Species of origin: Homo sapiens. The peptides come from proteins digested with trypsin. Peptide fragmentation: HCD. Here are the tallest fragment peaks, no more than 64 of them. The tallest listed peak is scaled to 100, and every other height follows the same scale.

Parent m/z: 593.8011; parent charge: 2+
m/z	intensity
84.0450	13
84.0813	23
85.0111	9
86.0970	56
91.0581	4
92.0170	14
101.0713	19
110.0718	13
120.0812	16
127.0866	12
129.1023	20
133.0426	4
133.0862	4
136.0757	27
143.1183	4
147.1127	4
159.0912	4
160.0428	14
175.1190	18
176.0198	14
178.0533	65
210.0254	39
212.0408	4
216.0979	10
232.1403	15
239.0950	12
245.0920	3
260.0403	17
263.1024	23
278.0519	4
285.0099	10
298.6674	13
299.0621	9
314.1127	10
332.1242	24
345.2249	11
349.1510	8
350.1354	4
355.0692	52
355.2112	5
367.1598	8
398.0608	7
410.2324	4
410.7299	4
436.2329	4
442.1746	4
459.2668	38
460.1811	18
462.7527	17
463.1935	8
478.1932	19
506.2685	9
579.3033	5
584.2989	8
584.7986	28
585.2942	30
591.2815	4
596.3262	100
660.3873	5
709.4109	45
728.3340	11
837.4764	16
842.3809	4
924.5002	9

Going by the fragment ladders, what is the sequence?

Taking the precursor at m/z 593.8011 with its charge of 2+, we get a neutral mass of 1185.588 Da.

We read the y series from the C-terminus, starting from water plus a proton (19.018):
y1 175.1190: +156.1012 = R
y2 232.1403: +57.0213 = G
y3 345.2249: +113.0846 = L/I
y4 459.2668: +114.0419 = N
y5 596.3262: +137.0594 = H
y6 709.4109: +113.0847 = L/I
y7 837.4764: +128.0655 = Q
y8 924.5002: +87.0238 = S
Mass difference, last y ion to MH+: 262.09 = a mass that would fit D + F, or M + M

Start at 1.007 (a proton) and follow the b series from the N-terminus:
b2 263.1024: +262.0951 = a mass that would fit D + F, or M + M
b3 350.1354: +87.0330 = S
b4 478.1932: +128.0578 = Q
b5 591.2815: +113.0883 = L/I
b6 728.3340: +137.0525 = H
b7 842.3809: +114.0469 = N
Final b -> MH+ less water: 326.20 = a gap that this step does not resolve

Together the steps give (262.0951 Da)SQLHNLGR, with each open stretch written as its mass. L = Leu or Ile.

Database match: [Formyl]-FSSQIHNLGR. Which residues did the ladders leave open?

262.0951 = [Formyl]-FS (calculated 262.095)
Peptide mass: 1185.589 Da (calculated).

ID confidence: 0.90
Matched peaks: 596.3262 y5; 86.0970 immonium L/I; 709.4109 y6; 459.2668 y4; 585.2942 parent-NH3 2+; 584.7986 parent-H2O 2+; 332.1242 b3-H2O; 263.1024 b2; 101.0713 immonium Q; 478.1932 b4; 175.1190 y1; 460.1811 b4-H2O; 462.7527 y8 2+; 120.0812 immonium F; 837.4764 y7; 232.1403 y2; 110.0718 immonium H; 84.0450 immonium Q-NH3; 298.6674 y5 2+; 345.2249 y3; 728.3340 b6; 216.0979 SQ internal; 506.2685 y9 2+; 924.5002 y8; 579.3033 y5-NH3; 355.2112 y6 2+; 842.3809 b7; 350.1354 b3; 591.2815 b5; 410.7299 y7-NH3 2+; 245.0920 b2-H2O